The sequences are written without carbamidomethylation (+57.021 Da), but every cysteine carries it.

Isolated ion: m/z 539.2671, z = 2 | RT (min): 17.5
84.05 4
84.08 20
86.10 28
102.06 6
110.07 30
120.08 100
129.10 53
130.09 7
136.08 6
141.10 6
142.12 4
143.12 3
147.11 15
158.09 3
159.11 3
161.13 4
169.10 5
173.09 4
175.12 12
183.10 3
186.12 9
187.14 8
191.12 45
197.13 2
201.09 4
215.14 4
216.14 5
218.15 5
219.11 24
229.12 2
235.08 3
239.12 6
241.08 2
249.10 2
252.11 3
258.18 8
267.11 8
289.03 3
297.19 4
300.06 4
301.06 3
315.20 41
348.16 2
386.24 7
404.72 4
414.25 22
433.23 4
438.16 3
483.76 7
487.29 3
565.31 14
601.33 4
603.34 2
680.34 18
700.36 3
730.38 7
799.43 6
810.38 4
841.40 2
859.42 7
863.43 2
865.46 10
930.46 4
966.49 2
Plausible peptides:
  FAEENTAPAK (0.99)
Elemental formula: C47H72N12O17 | Calculated mass: 1076.5138 Da | Error: +5.4 ppm | Backbone bonds with an ion: 9 of 9 | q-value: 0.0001 | Neutral mass: 1076.520 Da
What each peak is: y1 (147.11), y2 (218.15), y3 (315.20), y4 (386.24), y5 (487.29), y6 (601.33), y7 (730.38), y8 (859.42), y9 (930.46), b2 (219.11), b3 (348.16), y1-H2O (129.10), y1-NH3 (130.09), y3-H2O (297.19), y8-H2O (841.40), a2 (191.12), internal AP-CO (141.10), internal AP (169.10), internal TA (173.09), internal AE (201.09), immonium E-H2O (84.05), immonium K-NH3 (84.08), immonium E (102.06), immonium F (120.08)

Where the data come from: The study's record names Candidatus Kuenenia stuttgartensis and Candidatus Brocadia sapporoensis. Recorded for this sample: material: enrichment culture biomass. Cleaved with trypsin. The measurements used Q Exactive as the mass spectrometer and HCD for fragmentation.